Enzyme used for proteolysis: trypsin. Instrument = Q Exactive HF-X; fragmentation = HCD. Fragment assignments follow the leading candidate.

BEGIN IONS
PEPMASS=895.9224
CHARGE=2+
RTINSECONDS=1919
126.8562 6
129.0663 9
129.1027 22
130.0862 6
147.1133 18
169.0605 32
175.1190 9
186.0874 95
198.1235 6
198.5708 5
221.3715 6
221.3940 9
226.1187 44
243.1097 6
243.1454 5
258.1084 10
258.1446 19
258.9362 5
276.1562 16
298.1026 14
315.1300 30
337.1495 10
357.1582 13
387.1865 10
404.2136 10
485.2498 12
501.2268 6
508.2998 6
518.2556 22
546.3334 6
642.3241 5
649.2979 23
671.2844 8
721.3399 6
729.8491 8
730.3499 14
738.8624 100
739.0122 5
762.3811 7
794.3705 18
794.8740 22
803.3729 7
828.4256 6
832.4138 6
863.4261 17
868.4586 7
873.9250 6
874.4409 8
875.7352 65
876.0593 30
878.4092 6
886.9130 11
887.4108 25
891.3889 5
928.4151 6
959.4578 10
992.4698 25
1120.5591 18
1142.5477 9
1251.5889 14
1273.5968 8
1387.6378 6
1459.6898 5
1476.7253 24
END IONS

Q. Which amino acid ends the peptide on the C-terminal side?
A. Lysine [K].

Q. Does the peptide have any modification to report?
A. No, nothing to report.

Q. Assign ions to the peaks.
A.
y1 +K	147.1133
y2 +E	276.1562
y3 +Q	404.2136
y4 +N	518.2556
y5 +M	649.2979
y6 +I	762.3811
y7 +T	863.4261
y8 +E	992.4698
y9 +K	1120.5591
y10 +M	1251.5889
y12 +PQ	1476.7253
y12^2	738.8624
y13^2 +E	803.3729
b2 +GQ	186.0874
b3 +E	315.1300
b6 +PQM	671.2844
b8 +KE	928.4151
b10 +TI	1142.5477
b11 +M	1273.5968
b12 +N	1387.6378
y1-H2O	129.1027
y1-NH3	130.0862
y2-H2O	258.1446
y3-NH3	387.1865
y4-NH3	501.2268
y12-NH3	1459.6898
y12-H2O^2	729.8491
y12-NH3^2	730.3499
y13-H2O^2	794.3705
y13-NH3^2	794.8740
b2-NH3	169.0605
b3-NH3	298.1026
parent-H2O^2	886.9130
parent-NH3^2	887.4108
PQ-CO internal	198.1235
PQ internal	226.1187
NQ internal	243.1097
QE internal	258.1084
PQM internal	357.1582

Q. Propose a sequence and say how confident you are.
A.
  GQEPQMKETIMNQEK - near certain, 99%

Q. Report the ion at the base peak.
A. The ion y12^2 accounts for m/z 738.8624: the last 12 residues (PQMKETIMNQEK), charge 2+.

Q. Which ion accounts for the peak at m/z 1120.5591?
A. The ion y9 gives the peak at m/z 1120.5591; it corresponds to the last 9 residues (KETIMNQEK), charge 1+.

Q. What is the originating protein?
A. Transcription factor BTF3 (BTF3, P20290), residues 40 to 54.